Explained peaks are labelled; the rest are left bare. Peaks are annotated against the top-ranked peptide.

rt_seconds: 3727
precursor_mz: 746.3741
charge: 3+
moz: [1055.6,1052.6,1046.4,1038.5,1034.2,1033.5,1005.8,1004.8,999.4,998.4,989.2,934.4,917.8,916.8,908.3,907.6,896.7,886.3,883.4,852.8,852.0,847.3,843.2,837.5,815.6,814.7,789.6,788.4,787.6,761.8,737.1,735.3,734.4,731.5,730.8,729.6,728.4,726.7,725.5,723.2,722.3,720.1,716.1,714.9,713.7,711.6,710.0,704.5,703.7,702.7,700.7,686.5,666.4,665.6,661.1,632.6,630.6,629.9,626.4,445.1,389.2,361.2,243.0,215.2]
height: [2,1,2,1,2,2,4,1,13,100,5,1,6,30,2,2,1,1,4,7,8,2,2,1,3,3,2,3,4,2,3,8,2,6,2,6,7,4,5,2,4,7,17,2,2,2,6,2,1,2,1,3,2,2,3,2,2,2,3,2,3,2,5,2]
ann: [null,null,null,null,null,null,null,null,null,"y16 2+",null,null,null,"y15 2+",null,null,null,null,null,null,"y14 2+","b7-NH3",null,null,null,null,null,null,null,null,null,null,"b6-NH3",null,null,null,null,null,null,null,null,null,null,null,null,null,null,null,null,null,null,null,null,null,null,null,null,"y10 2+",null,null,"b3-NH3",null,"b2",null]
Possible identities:
  (cam)-NAYEESLDQLETLKRENK (75%)
  something unlisted (25%)

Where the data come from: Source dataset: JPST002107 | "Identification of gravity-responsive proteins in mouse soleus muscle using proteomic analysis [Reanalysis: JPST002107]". The sample under study is from Mus musculus. The sample: strain: C57BL/6J; material: soleus muscle; treatment: hindlimb unloading. Digestion protease: trypsin. Data were collected on LTQ Orbitrap Elite. Fragments were measured at unit resolution, so match them within 0.5 m/z.